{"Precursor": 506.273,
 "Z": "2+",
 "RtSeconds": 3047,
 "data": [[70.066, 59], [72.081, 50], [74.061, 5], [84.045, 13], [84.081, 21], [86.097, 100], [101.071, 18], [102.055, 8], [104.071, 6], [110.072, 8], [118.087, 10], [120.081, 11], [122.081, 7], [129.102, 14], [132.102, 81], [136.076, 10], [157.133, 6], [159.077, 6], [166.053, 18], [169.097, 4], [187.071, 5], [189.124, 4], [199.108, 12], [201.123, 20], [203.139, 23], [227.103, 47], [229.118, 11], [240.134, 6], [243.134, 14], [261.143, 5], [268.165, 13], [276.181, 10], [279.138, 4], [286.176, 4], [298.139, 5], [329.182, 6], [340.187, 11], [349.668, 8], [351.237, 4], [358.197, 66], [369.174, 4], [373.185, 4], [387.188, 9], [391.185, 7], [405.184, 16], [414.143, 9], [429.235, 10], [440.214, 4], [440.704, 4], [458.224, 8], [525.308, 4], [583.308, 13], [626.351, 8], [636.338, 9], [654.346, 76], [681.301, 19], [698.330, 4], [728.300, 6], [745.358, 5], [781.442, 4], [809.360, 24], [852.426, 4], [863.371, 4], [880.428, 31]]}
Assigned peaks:
| m/z | ion |
|---|---|
| 132.102 | y1 +L |
| 261.143 | y2 +E |
| 358.197 | y3 +P |
| 429.235 | y4 +A |
| 387.188 | b3 +KEE |
| 583.308 | b5 +PV |
| 654.346 | b6 +A |
| 243.134 | y2-H2O |
| 340.187 | y3-H2O |
| 240.134 | b2-H2O |
| 369.174 | b3-H2O |
| 636.338 | b6-H2O |
| 626.351 | a6 |
| 169.097 | int(AP) |
| 199.108 | int(EP-CO) |
| 227.103 | int(EP) |
| 268.165 | int(PVA) |
| 298.139 | int(APE) |
| 70.066 | immonium P |
| 72.081 | immonium V |
| 84.045 | immonium E-H2O |
| 84.081 | immonium K-NH3 |
| 86.097 | immonium L/I |
| 102.055 | immonium E |
Peptide: KEEPVAPEL
Confidence: 99%
Close rivals: none close
Molecular formula: C45H74N10O16; Intensity explained: 63%; Cleavages seen: 5 of 8; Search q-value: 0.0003; Taxon: Homo sapiens

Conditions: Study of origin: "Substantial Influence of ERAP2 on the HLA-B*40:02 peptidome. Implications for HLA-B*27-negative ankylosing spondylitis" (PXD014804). The biological source of the sample is Homo sapiens. Sample conditions: strain: HMy2.C1R transfected with HLA-B*40:02; material: B lymphoblastoid cells; extract: HLA class I-bound peptides (W6/32 immunoaffinity, acid elution). Was there a digestion step? No, the peptides were measured without protease treatment. Instrument = Q Exactive; fragmentation = HCD.